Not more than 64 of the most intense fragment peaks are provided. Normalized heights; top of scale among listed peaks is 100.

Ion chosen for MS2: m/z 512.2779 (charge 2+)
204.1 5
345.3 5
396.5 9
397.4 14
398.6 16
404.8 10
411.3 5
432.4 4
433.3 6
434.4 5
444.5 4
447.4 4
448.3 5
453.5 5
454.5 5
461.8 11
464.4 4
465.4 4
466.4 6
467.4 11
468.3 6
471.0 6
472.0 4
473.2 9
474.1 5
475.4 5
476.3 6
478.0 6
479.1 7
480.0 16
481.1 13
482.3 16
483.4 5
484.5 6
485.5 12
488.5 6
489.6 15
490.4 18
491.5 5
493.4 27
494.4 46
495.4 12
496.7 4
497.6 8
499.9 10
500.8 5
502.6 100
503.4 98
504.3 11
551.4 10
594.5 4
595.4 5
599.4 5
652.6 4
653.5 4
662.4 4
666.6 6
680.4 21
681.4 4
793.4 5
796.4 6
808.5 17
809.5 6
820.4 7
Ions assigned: y2 (204.1); y4 (464.4); y5 (551.4); y6 (680.4); y7 (808.5); y7(2+) (404.8); y8(2+) (461.8); b4 (473.2); b7 (820.4); y4-NH3 (447.4); y6-H2O (662.4); y6 isotope (681.4); y7 isotope (809.5)
First choice: TNKESFIGK
Match confidence: 0.99
Not ruled out: none in contention
Molecular formula: C45H74N12O15 | Calculated monoisotopic mass: 1022.5397 Da | Precursor error: +1.5 ppm | Share of listed intensity explained: 15% | Bond coverage: 6 of 8 | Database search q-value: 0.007 | Source protein: Multifunctional fusion protein (gcvTPA, Q186L1) | Protein positions: 263-271

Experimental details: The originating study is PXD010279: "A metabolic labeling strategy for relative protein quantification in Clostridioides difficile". This sample is of Clostridioides difficile 630 origin. The sample: strain: 630Δerm; material: cells; extract: cytosolic protein fraction; medium: brain heart infusion (BHI) complex medium; time: early stationary phase; internal standard: 15N-labelled cells grown on 15N-CDCM. The sample was digested using trypsin. Mass spectrometer: LTQ Orbitrap Velos. Fragmentation method: CID. Fragment tolerance: 0.5 m/z.